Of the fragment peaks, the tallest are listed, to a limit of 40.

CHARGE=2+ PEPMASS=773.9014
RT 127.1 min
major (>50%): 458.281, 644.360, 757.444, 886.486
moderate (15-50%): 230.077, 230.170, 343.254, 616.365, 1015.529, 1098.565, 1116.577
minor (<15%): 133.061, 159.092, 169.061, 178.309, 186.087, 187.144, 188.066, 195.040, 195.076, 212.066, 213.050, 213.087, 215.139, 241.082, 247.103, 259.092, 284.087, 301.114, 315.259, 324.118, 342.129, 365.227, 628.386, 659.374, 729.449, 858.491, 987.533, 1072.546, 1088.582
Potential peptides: {"(tmt)-IDWIEETIANN": "99%"}
PTMs: a TMT 6/10/11-plex tag on the N-terminus
Error: +0.3 ppm
Bonds covered: 9 of 10
Precursor neutral mass: 1545.788 Da
Residues the ladder does not order: I8-A9
What each peak is: y1 = 133.06; y2 = 247.10; b1 = 343.25; b2 = 458.28; b3 = 644.36; b4 = 757.44; b5 = 886.49; b6 = 1015.53; b7 = 1116.58; y2-NH3 = 230.08; y3-NH3 = 301.11; b7-H2O = 1098.57; a1 = 315.26; a3 = 616.37; a4 = 729.45; a5 = 858.49; a6 = 987.53; a7 = 1088.58; AN internal = 186.09; TI-CO internal = 187.14; TI internal = 215.14; EE-H2O internal = 241.08; EE internal = 259.09; Imm-W = 159.09; whole tag = 230.17

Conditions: The sample under study is from Mus musculus. Sample conditions: material: jejunal tissue. Protein cleavage by trypsin. The instrument was Orbitrap Fusion Lumos, and the fragmentation method was HCD.